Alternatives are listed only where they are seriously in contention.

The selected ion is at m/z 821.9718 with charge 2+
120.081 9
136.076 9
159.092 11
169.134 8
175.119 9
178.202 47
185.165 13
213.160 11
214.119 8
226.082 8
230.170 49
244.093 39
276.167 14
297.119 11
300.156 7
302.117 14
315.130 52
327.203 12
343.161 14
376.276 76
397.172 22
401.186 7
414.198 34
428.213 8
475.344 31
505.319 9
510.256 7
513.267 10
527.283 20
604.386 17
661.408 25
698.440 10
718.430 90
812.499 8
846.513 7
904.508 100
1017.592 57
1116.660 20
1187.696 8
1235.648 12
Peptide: IVNEAVIWGGEVK(tmt)
Confidence: very high
Modifications: a TMT 6/10/11-plex tag on K13
Elemental formula: C73[13C]4H124N17[15N]O21
Calculated monoisotopic mass: 1641.9293 Da
Error: -0.2 ppm
Explained intensity: 78%
Cleavages seen: 11 of 12
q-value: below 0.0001
Source protein: Peroxisomal succinyl-coenzyme A thioesterase (Acot4, Q8BWN8)
Organism: Mus musculus
Order not shown by the fragments: I1-V2
Peak labels: imm. W (159.092), a2+ (185.165), b2+ (213.160), internal VN (214.119), internal NE-H2O (226.082), whole tag (230.170), internal NE (244.093), internal NEA-H2O (297.119), internal EAV (300.156), internal NEA (315.130), b3+ (327.203), internal VNE (343.161), y1+ (376.276), internal VNEA (414.198), y2+ (475.344), b5-NH3+ (510.256), b5+ (527.283), y3+ (604.386), y4+ (661.408), y5+ (718.430), y6+ (904.508), y7+ (1017.592), y8+ (1116.660), y9+ (1187.696)

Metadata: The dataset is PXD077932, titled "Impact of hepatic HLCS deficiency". Species sampled: Mus musculus. Study of how liver-specific loss of the biotin ligase Hlcs, which removes all biotin-dependent carboxylation, changes the liver proteome. Livers of 24 h fasted Hlcs floxed mice injected with eGFP (control) or iCre virus were pooled in one TMT 10-plex set and fractionated into 24 fractions. Recorded for this sample: run type: fraction series; material: liver; genotype: Hlcs floxed; time: 24 h fasted; tmt mix: eGFP-injected control and iCre-injected Hlcs liver knockout; fraction: 13. Peptides were produced with trypsin as the protease. Instrument: Orbitrap Fusion Lumos (fragmentation by HCD).